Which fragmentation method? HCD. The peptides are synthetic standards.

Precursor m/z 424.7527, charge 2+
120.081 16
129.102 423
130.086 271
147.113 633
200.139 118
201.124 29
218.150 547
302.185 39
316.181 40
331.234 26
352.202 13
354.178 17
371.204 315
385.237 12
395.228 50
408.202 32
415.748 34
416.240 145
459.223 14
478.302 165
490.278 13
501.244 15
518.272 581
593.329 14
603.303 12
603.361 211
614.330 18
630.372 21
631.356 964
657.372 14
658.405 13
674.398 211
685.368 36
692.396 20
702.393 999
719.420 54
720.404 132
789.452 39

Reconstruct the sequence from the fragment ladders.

The uncharged mass of the precursor at m/z 424.7527 (2+) is 847.491 Da.

y series read C-terminus first; origin at water plus a proton (19.018):
y1 147.113: +128.095 = K
y2 218.150: +71.037 = A
y3 331.234: +113.084 = L/I
y4 478.302: +147.068 = F
y5 593.329: +115.027 = D
y6 692.396: +99.067 = V
Remainder from the last y ion to MH+: 156.10 = R

We read the b series from the N-terminus, starting from a proton (1.007):
b ion 371.204: +370.197 = an unassigned stretch
b ion 518.272: +147.068 = F
b ion 631.356: +113.084 = L/I
b ion 702.393: +71.037 = A
What remains between the final b ion and the whole peptide (MH+, less water)? 128.09 = K

The matched peptide reads RVDFIAK and has a calculated mass of 847.492 Da. These steps cannot tell L from I.

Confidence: 99%
Assignments:
- imm F, 120.08
- y1-H2O, 129.10
- y1-NH3, 130.09
- y1, 147.11
- y2-H2O, 200.14
- y2-NH3, 201.12
- y2, 218.15
- b5++, 316.18
- y3, 331.23
- b3-NH3, 354.18
- b3, 371.20
- parent-H2O++, 415.75
- parent-NH3++, 416.24
- y4, 478.30
- a4, 490.28
- b4-NH3, 501.24
- b4, 518.27
- y5, 593.33
- a5, 603.36
- b5-NH3, 614.33
- b5, 631.36
- a6, 674.40
- b6-NH3, 685.37
- y6, 692.40
- b6, 702.39